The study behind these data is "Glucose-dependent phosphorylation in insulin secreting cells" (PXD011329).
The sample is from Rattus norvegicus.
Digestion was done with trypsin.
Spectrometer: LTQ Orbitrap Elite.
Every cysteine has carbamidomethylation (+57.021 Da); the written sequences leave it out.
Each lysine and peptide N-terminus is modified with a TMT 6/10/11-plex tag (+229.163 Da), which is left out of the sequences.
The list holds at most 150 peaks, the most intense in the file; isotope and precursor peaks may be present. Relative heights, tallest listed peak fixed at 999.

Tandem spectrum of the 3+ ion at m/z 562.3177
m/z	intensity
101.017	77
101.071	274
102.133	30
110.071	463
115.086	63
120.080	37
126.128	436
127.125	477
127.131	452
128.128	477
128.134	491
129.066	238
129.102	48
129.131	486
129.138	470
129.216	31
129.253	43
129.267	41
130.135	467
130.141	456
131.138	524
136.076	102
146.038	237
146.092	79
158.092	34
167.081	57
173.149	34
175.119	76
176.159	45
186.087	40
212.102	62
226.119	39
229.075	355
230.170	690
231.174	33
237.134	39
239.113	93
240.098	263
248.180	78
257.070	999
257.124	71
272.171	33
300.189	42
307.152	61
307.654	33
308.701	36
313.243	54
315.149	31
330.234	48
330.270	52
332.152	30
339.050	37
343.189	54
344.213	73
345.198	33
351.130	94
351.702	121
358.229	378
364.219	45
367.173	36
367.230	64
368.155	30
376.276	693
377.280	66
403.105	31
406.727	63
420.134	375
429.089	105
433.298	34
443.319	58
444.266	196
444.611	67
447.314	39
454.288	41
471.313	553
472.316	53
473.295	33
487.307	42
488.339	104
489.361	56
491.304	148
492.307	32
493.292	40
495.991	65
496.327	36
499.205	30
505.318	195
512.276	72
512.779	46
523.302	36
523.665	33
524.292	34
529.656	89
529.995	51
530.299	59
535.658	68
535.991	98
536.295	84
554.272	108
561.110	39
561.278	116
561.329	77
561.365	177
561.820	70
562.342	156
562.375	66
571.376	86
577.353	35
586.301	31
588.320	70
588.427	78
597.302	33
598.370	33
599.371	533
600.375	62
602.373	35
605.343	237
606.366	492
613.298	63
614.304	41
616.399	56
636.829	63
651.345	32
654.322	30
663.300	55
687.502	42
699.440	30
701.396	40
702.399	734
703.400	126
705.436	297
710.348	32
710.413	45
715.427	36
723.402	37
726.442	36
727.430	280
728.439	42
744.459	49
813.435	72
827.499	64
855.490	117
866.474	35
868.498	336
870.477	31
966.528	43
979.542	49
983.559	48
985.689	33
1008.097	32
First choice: QLQQQQPNDK
Est. probability: 99%
Mods: only the fixed ones; Cleavages seen: 9 of 9; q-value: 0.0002; Protein: Insulin gene enhancer protein ISL-1 (Isl1, P61374); Taxon: Rattus norvegicus; Order taken from the database: none
Peaks accounted for: 101.071 = immonium Q | 126.128 = reporter | 127.125 = reporter | 127.131 = reporter | 128.128 = reporter | 128.134 = reporter | 129.131 = reporter | 129.138 = reporter | 130.135 = reporter | 130.141 = reporter | 131.138 = reporter | 230.170 = cleaved tag | 231.174 = cleaved tag isotope | 330.234 = a1 | 343.189 = y4-17^2+ | 351.702 = y4^2+ | 358.229 = b1 | 376.276 = y1 | 377.280 = y1 isotope | 406.727 = y5-18^2+ | 443.319 = a2 | 454.288 = b2-17 | 471.313 = b2 | 472.316 = b2 isotope | 473.295 = y2-18 | 491.304 = y2 | 492.307 = y2 isotope | 571.376 = a3 | 588.320 = y3-17 | 599.371 = b3 | 600.375 = b3 isotope | 605.343 = y3 | 699.440 = a4 | 702.399 = y4 | 703.400 = y4 isotope | 727.430 = b4 | 728.439 = b4 isotope | 813.435 = y5-17 | 827.499 = a5 | 855.490 = b5 | 966.528 = b6-17